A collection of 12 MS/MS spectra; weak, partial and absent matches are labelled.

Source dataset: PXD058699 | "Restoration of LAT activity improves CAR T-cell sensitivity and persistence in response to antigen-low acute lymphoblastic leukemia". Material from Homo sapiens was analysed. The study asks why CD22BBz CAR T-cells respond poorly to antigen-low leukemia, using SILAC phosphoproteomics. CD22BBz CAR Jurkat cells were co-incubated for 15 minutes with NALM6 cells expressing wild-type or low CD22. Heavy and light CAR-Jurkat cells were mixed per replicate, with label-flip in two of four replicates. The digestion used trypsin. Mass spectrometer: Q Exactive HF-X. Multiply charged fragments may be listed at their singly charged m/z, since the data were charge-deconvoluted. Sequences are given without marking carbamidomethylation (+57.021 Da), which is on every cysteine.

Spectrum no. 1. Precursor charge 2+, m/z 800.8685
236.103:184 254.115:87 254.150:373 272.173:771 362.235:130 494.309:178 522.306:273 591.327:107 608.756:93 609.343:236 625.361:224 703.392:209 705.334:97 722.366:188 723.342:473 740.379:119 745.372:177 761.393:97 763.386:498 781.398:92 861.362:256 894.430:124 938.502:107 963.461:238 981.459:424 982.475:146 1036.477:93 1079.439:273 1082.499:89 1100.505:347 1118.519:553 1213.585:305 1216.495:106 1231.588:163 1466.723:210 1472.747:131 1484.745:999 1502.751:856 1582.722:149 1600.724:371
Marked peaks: 272.173 [y2], 1118.519 [y10-H3PO4], 763.386 [y7-H3PO4], 981.459 [y9-H3PO4], 254.150 [b3-H2O], 522.306 [b5], 1079.439 [y9], 861.362 [y7], 609.343 [b6], 722.366 [b7-H2O], 494.309 [a5], 1231.588 [b12-H3PO4], 894.430 [y8-H3PO4], 740.379 [b7], 591.327 [b6-H2O], 1216.495 [y10], 608.756 [y10 2+]
Suggested sequence: ASLLHSMPTHSS[+79.9663]PR [moderate, 80%]; else ASLLHSMPTHS[+79.9663]SPR [very low, 5%]; else something else [very low, 15%]
Same sequence; the site is what is uncertain.

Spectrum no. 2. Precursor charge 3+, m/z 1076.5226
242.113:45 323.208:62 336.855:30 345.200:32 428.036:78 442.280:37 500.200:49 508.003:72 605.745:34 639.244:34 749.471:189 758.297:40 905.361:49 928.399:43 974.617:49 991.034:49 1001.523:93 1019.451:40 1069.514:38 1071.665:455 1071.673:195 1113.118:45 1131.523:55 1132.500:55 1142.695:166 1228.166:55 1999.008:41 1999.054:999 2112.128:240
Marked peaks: 1999.054 [y19], 1071.665 [y10], 2112.128 [y20], 749.471 [y7], 1142.695 [y11], 323.208 [int PPK], 1131.523 [b11-H3PO4], 1228.166 [y23 2+], 905.361 [b9-H3PO4], 991.034 [y19-H2O 2+], 974.617 [y9], 500.200 [int PDATD], 242.113 [b3-H2O], 1113.118 [y21 2+], 442.280 [y4]
Suggested sequence: TTGMS[+79.9663]QSTELLPDATDEEVAPPKPPLPGIR [very low, 30%]; else TTGMSQS[+79.9663]TELLPDATDEEVAPPKPPLPGIR [very low, 20%]; else TT[+79.9663]GMSQSTELLPDATDEEVAPPKPPLPGIR [very low, 20%]; else T[+79.9663]TGMSQSTELLPDATDEEVAPPKPPLPGIR [very low, 15%]; else something else [very low, 15%]
Same sequence; the site is what is uncertain.

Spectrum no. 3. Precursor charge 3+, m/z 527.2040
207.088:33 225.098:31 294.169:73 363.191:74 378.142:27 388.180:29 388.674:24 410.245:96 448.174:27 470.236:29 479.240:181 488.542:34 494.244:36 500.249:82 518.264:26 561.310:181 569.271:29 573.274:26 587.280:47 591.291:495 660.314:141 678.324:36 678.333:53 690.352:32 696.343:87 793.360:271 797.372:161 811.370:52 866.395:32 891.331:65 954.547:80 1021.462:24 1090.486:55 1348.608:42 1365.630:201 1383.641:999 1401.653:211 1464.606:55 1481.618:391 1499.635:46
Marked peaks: 591.291 [y5], 797.372 [y7-H3PO4], 660.314 [y6-H3PO4], 500.249 [b4-H3PO4], 363.191 [y3], 294.169 [b2], 891.331 [b7-H3PO4], 587.280 [b5-H3PO4], 494.244 [y4], 448.174 [y7 2+], 573.274 [y5-H2O], 1021.462 [y9-H3PO4]
Suggested sequence: RHS[+79.9663]HSHS[+79.9663]PMSTR [moderate, 75%]; else RHSHS[+79.9663]HS[+79.9663]PMSTR [very low, 25%]
Same sequence; the site is what is uncertain.

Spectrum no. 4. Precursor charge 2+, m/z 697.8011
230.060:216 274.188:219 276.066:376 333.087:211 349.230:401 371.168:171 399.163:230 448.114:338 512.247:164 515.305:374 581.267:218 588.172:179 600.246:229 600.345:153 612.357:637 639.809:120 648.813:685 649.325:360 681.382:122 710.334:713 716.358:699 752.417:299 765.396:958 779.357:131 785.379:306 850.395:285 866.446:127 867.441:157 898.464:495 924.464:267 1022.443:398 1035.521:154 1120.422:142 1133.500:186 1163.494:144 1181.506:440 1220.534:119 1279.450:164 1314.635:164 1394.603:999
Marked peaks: 1394.603 [prec], 716.358 [y6], 648.813 [prec-H3PO4 2+], 898.464 [y8-H3PO4], 785.379 [y7-H3PO4], 399.163 [b4], 274.188 [y2], 581.267 [b6-H3PO4], 1133.500 [y9], 371.168 [a4], 512.247 [b5], 1035.521 [y9-H3PO4], 1220.534 [y10]
Suggested sequence: SSSHLS[+79.9663]PSEEVR [very high, 99%]

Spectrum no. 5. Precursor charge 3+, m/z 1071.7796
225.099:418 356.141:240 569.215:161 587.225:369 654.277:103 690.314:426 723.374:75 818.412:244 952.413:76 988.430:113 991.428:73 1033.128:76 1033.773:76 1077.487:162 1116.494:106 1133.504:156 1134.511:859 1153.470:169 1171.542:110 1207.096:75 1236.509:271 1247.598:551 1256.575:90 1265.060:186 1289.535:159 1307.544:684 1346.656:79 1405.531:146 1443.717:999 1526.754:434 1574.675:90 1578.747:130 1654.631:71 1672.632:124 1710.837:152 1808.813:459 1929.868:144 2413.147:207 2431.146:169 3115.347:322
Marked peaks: 1443.717 [y14], 1134.511 [y11], 1307.544 [b15-H3PO4], 1247.598 [y12], 1808.813 [y17], 1526.754 [y15-H3PO4], 690.314 [y6], 225.099 [b2], 587.225 [b6], 1236.509 [b14-H3PO4], 818.412 [y7], 356.141 [b3], 1265.060 [y26-H3PO4 2+], 1153.470 [b13], 1077.487 [y10], 569.215 [b6-H2O], 1710.837 [y17-H3PO4], 1405.531 [b15], 1672.632 [b18-H3PO4], 1116.494 [y11-H2O], 654.277 [b15-H3PO4 2+], 1346.656 [y13], 991.428 [b21-H3PO4 2+]
Suggested sequence: SHMSGSPGPGGSNT[+79.9663]APST[+79.9663]PVIGGSDKPGMEEK [low, 40%]; else SHMSGSPGPGGS[+79.9663]NTAPST[+79.9663]PVIGGSDKPGMEEK [low, 40%]; else SHMSGSPGPGGSNT[+79.9663]APS[+79.9663]TPVIGGSDKPGMEEK [very low, 5%]; else something else [very low, 15%]
Same sequence; the site is what is uncertain.

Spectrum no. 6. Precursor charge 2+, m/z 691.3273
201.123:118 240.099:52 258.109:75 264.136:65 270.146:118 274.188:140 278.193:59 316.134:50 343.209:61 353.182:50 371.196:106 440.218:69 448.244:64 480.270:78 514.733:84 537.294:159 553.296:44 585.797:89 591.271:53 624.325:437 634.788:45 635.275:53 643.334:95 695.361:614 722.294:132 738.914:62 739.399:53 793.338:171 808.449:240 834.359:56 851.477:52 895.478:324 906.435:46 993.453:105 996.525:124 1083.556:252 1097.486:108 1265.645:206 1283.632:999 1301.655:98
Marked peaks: 695.361 [y7-H3PO4], 624.325 [y6-H3PO4], 895.478 [y9-H3PO4], 1083.556 [y11-H3PO4], 808.449 [y8-H3PO4], 793.338 [y7], 537.294 [y5-H3PO4], 274.188 [y2], 722.294 [y6], 996.525 [y10-H3PO4], 201.123 [b2], 270.146 [b3-H2O], 371.196 [b4-H2O], 993.453 [y9], 585.797 [y12-H3PO4 2+], 480.270 [y4-H3PO4], 448.244 [y9-H3PO4 2+], 343.209 [y3-H3PO4], 591.271 [y11 2+], 635.275 [y5], 634.788 [y12 2+]
Suggested sequence: LSSTSLASGHS[+79.9663]VR [very high, 99%]

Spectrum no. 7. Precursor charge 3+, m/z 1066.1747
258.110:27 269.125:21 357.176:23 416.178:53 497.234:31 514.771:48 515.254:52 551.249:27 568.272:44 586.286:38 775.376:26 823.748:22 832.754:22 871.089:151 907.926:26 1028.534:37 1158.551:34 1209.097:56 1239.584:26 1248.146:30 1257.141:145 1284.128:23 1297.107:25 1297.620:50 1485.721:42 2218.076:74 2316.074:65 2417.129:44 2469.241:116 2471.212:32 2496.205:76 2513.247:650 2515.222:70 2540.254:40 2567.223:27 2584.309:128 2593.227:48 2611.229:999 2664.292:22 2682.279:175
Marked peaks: 2611.229 [y24], 2513.247 [y24-H3PO4], 2682.279 [y25], 1257.141 [y24-H3PO4 2+], 2584.309 [y25-H3PO4], 2496.205 [y23-H2O], 2218.076 [y21-H3PO4], 2316.074 [y21], 416.178 [b4], 515.254 [b5], 1297.620 [y24-NH3 2+], 2593.227 [y24-H2O], 514.771 [y9 2+], 2417.129 [y22], 568.272 [b6-H2O], 586.286 [b6], 1028.534 [y9], 1158.551 [y21 2+], 497.234 [b5-H2O], 258.110 [int QE], 775.376 [y7], 1297.107 [y24-H2O 2+], 357.176 [int QEV], 269.125 [b3-H2O]
Suggested sequence: GTQEVAPPTPLTPTSHTANTS[+79.9663]PRPVSGMER [very low, 35%]; else GTQEVAPPTPLT[+79.9663]PTSHTANTSPRPVSGMER [very low, 20%]; else GTQEVAPPTPLTPTS[+79.9663]HTANTSPRPVSGMER [very low, 15%]; else GTQEVAPPTPLTPT[+79.9663]SHTANTSPRPVSGMER [very low, 10%]; else something else [very low, 20%]
Same sequence; the site is what is uncertain.

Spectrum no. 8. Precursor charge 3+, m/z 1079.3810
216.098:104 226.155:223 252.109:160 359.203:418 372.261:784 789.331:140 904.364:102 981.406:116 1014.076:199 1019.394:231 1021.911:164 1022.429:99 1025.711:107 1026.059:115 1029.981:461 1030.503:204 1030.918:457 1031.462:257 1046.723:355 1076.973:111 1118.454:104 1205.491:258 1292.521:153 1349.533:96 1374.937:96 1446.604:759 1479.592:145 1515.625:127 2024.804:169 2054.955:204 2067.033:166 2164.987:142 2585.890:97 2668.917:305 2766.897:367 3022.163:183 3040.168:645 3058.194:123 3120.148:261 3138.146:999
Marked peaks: 372.261 [y3], 2766.897 [b24-H3PO4], 1046.723 [prec-H3PO4 3+], 252.109 [b2], 1479.592 [y13-H3PO4]
Suggested sequence: HNQGDS[+79.9663]DDDVEETHPM[+15.9949]DGNDS[+79.9663]DYDPKK [low, 40%]; else HNQGDSDDDVEET[+79.9663]HPM[+15.9949]DGNDS[+79.9663]DYDPKK [very low, 15%]; else something else [low, 45%]
Same sequence; the site is what is uncertain.

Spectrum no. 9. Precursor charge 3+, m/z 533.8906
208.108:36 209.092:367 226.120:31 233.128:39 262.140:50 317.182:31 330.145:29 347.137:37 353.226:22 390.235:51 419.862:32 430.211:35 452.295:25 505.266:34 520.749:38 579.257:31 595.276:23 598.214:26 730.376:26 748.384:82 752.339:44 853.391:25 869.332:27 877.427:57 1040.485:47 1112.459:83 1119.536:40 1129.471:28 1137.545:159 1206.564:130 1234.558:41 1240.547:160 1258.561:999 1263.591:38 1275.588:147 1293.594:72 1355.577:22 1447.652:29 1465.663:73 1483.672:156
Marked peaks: 209.092 [b2], 1240.547 [b11-H3PO4], 1137.545 [y9], 1206.564 [y10-H3PO4], 1112.459 [b10-H3PO4], 748.384 [y6], 1293.594 [y11-H3PO4], 877.427 [y7], 390.235 [y3], 262.140 [y2], 1040.485 [y8], 1119.536 [y9-H2O], 520.749 [y8 2+], 430.211 [y7-H2O 2+], 505.266 [y4], 317.182 [y5 2+], 869.332 [b8-H3PO4], 730.376 [y6-H2O], 1355.577 [b12-H3PO4]
Suggested sequence: [-17.0265]-QPSS[+79.9663]PYEDKDKDK [high, 85%]; else [-17.0265]-QPS[+79.9663]SPYEDKDKDK [very low, 10%]
Same sequence; the site is what is uncertain.

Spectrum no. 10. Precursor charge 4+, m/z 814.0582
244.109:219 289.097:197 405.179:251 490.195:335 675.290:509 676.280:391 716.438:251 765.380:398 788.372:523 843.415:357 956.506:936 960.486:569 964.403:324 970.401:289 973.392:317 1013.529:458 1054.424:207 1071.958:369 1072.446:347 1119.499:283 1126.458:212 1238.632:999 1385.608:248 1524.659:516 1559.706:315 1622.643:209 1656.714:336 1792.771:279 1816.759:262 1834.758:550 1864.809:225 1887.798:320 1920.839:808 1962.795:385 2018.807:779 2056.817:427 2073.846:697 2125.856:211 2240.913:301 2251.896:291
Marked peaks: 788.372 [b7-H2O], 675.290 [b6-H2O], 676.280 [b6-NH3], 490.195 [b5-NH3], 1119.499 [y9]
Suggested sequence: QTGYGWICQECDS[+79.9663]S[+79.9663]SSKEDENEAERK [very low, 15%]; else QTGYGWICQECDS[+79.9663]SS[+79.9663]SKEDENEAERK [very low, 10%]; else QTGYGWICQECDS[+79.9663]SSS[+79.9663]KEDENEAERK [very low, 10%]; else QTGYGWICQECDSS[+79.9663]S[+79.9663]SKEDENEAERK [very low, 5%]; else something else [low, 60%]
Same sequence; the site is what is uncertain.

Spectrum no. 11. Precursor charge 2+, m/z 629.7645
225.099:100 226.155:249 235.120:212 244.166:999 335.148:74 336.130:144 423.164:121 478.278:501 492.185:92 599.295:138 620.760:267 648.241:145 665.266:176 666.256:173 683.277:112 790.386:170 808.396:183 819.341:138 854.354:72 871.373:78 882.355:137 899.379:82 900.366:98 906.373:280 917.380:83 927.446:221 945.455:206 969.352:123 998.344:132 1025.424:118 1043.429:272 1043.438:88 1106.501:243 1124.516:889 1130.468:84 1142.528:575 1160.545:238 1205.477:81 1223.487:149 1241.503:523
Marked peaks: 244.166 [y2], 478.278 [y4], 906.373 [y8], 1043.429 [y9], 620.760 [prec-H2O 2+], 226.155 [y2-H2O], 235.120 [int PH], 945.455 [y9-H3PO4], 808.396 [y8-H3PO4], 336.130 [b3-NH3], 819.341 [y7], 998.344 [b9-NH3], 423.164 [b4-NH3], 1025.424 [y9-H2O], 683.277 [b7-H3PO4], 225.099 [int SH], 1130.468 [y10], 917.380 [b9-H3PO4], 335.148 [b3-H2O]
Suggested sequence: QSHSSSS[+79.9663]PHPK [high, 85%]; else QSHSSS[+79.9663]SPHPK [very low, 10%]; else QSHSS[+79.9663]SSPHPK [very low, 5%]
Same sequence; the site is what is uncertain.

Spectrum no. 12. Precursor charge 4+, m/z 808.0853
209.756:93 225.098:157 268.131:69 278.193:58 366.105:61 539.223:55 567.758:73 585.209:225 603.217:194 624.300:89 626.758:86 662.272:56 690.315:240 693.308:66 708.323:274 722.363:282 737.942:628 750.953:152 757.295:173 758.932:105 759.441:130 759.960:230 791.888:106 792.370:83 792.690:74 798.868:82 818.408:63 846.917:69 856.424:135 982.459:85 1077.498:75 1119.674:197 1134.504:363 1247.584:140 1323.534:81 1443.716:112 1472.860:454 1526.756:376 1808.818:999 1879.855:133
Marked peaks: 1808.818 [y17], 1526.756 [y15-H3PO4], 1134.504 [y11], 722.363 [y14 2+], 690.315 [y6], 585.209 [b6-H2O], 603.217 [b6], 757.295 [b8], 225.098 [b2], 1247.584 [y12], 1879.855 [y18], 1443.716 [y14], 624.300 [y12 2+], 626.758 [b14-H3PO4 2+], 1323.534 [b15-H3PO4], 1077.498 [y10], 567.758 [y11 2+], 818.408 [y7], 366.105 [int PST[+79.9663]], 662.272 [b15-H3PO4 2+], 539.223 [b6-CH4SO]
Suggested sequence: SHM[+15.9949]SGSPGPGGS[+79.9663]NTAPST[+79.9663]PVIGGSDKPGMEEK [low, 45%]; else SHM[+15.9949]SGSPGPGGS[+79.9663]NTAPS[+79.9663]TPVIGGSDKPGMEEK [very low, 20%]; else SHM[+15.9949]SGSPGPGGSNT[+79.9663]APST[+79.9663]PVIGGSDKPGMEEK [very low, 10%]; else SHM[+15.9949]SGSPGPGGSNT[+79.9663]APS[+79.9663]TPVIGGSDKPGMEEK [very low, 5%]
Same sequence; the site is what is uncertain.